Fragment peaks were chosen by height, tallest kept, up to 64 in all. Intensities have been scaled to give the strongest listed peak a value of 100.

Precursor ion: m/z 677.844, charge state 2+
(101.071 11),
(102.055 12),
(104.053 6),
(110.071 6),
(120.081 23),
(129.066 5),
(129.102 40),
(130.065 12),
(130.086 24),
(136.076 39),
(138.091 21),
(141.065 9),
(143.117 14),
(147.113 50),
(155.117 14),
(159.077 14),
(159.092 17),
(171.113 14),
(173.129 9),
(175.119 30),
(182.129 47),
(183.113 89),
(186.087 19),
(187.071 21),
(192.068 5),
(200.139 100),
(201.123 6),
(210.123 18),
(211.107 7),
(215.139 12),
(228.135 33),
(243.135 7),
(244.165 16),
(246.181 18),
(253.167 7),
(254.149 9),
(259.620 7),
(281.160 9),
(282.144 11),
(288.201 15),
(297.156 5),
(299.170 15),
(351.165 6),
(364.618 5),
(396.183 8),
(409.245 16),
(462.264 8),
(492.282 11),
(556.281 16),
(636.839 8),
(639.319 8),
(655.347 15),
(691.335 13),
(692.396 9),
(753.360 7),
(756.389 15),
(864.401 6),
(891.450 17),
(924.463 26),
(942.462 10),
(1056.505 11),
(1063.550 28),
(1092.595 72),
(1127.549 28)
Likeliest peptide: QVANWTVM(+15.99)YVK (prob. 99%)
Elemental formula: C62H95N15O17S | Intensity explained: 62% | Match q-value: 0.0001 | Protein's organism: Bacillus subtilis | Precursor neutral mass: 1353.673 Da | Order taken from the database: Q1-V2
Matched peaks:
200.139 a2
183.113 internal TV-H2O
147.113 y1
129.102 y1-H2O
136.076 imm. Y
228.135 b2
1127.549 y9
1063.550 y9-CH4SO
924.463 y7-H2O
130.086 y1-NH3
186.087 internal AN
246.181 y2
210.123 b2-H2O
159.092 imm. W
409.245 y3
556.281 y4
299.170 b3
655.347 y5
756.389 y6
171.113 internal VA
143.117 internal VA-CO
101.071 a1
1056.505 y8
282.144 b3-NH3
492.282 y4-CH4SO
942.462 y7
692.396 y6-CH4SO
173.129 internal TV-CO
281.160 b3-H2O
396.183 b4-NH3
211.107 b2-NH3
201.123 internal TV
104.053 imm. M

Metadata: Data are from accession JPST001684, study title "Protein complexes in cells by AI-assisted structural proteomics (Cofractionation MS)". This one is from Bacillus subtilis subsp. subtilis str. 168. Sample conditions: strain: 168. Protease: trypsin. Mass spectrometer: Q Exactive.